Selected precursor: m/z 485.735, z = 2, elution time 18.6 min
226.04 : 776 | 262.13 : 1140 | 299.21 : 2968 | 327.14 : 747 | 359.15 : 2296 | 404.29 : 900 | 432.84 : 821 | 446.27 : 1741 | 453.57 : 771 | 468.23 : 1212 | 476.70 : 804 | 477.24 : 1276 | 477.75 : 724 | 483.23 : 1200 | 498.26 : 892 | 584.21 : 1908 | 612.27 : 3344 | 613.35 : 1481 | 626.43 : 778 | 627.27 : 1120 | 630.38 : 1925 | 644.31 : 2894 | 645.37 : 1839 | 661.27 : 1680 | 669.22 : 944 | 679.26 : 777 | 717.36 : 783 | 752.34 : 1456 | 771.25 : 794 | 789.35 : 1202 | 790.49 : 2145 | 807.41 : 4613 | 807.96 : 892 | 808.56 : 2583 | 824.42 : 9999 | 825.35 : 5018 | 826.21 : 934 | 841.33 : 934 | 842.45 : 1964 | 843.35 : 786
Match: YYREPDK [0.99]
PTMs: none
Calculated mass: 969.4556 Da
Backbone bonds with an ion: 6 of 6
Measured neutral mass: 969.455 Da
Residues whose order the peaks leave open: none
Assigned peaks: 262.13 is y2 +DK, 359.15 is y3 +P, 644.31 is y5 +RE, 807.41 is y6 +Y, 327.14 is b2 +YY, 483.23 is b3 +R, 612.27 is b4 +E, 824.42 is b6 +PD, 626.43 is y5-H2O, 627.27 is y5-NH3, 789.35 is y6-H2O, 299.21 is a2, 476.70 is precursor-H2O^2, 613.35 is b4 M+1, 825.35 is b6 M+1

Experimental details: The origin of the sample is Arabidopsis thaliana. Sample details: genotype: DCS5 overexpression (YFP tag); treatment: immunoprecipitation bait DCS5 (YFP tag). Peptides were produced with trypsin as the protease. Acquisition details: instrument Orbitrap Fusion, fragmentation HCD. MS2 resolution: low (0.5 m/z tolerance).